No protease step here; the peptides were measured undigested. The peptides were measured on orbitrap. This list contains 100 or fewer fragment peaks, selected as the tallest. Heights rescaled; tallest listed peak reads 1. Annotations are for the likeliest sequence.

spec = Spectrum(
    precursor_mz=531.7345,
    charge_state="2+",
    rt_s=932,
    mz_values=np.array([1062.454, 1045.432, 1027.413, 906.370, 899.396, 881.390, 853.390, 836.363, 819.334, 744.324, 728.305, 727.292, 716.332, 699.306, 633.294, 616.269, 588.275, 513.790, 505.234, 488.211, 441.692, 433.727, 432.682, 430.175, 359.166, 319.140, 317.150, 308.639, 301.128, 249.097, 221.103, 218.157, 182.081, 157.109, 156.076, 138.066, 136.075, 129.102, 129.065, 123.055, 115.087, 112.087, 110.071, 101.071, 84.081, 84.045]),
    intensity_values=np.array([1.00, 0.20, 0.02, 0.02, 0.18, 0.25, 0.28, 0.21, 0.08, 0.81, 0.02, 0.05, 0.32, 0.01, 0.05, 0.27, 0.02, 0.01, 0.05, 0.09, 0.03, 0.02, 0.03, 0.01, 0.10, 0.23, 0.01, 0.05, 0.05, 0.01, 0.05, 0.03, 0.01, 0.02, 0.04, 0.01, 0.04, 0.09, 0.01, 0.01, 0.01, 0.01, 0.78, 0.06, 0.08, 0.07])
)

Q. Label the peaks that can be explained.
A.
1062.454: prec
744.324: b6
110.071: Imm-H
716.332: a6
853.390: a7
616.269: b5
881.390: b7
319.140: y2
359.166: b3
488.211: b4
819.334: y6
84.045: Imm-E-H2O
101.071: Imm-Q
301.128: y2-H2O
727.292: b6-NH3
308.639: b5++
136.075: Imm-Y
432.682: b7-NH3++
906.370: y7
588.275: a5
112.087: Imm-R-NH3
182.081: y1
430.175: y3-NH3

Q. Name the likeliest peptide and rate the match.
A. RSDEQQHY
ID confidence: very high, 99%